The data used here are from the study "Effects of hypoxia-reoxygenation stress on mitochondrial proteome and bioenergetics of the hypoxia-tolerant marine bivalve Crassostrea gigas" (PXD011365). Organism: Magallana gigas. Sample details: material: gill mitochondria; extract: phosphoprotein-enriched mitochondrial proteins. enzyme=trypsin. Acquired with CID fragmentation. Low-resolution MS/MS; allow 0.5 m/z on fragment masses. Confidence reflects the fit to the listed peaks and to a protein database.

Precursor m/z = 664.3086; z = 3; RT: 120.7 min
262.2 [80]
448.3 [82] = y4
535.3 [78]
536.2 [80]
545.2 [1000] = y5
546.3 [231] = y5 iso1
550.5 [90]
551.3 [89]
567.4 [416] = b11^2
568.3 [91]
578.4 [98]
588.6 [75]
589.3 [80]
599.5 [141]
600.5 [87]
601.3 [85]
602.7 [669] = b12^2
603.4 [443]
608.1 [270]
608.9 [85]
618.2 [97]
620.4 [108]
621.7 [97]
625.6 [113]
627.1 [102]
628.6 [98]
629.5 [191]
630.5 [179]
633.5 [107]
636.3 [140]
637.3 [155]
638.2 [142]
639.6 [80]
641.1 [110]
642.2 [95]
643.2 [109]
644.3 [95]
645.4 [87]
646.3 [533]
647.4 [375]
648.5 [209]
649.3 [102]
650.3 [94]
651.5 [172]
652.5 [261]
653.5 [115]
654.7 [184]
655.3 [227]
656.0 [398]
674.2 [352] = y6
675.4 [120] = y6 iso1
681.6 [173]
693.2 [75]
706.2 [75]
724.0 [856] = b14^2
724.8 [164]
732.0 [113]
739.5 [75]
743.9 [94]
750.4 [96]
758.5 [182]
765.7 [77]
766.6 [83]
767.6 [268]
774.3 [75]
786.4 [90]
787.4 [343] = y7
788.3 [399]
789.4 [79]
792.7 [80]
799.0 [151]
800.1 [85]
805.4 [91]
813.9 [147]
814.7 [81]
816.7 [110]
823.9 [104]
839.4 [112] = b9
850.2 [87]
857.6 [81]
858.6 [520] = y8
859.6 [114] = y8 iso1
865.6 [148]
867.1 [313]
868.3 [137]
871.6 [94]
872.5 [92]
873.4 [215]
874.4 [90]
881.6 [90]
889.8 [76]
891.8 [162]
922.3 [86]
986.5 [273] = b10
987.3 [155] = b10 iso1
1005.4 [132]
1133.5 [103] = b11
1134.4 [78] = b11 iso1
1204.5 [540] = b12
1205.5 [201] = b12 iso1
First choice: VPGSGDPDNFFAIEPTN[Deamidated]GR [highly likely, 95%]
Modified residues: deamidation on N17; Calculated mass: 1989.9068 Da; Bonds covered: 7 of 18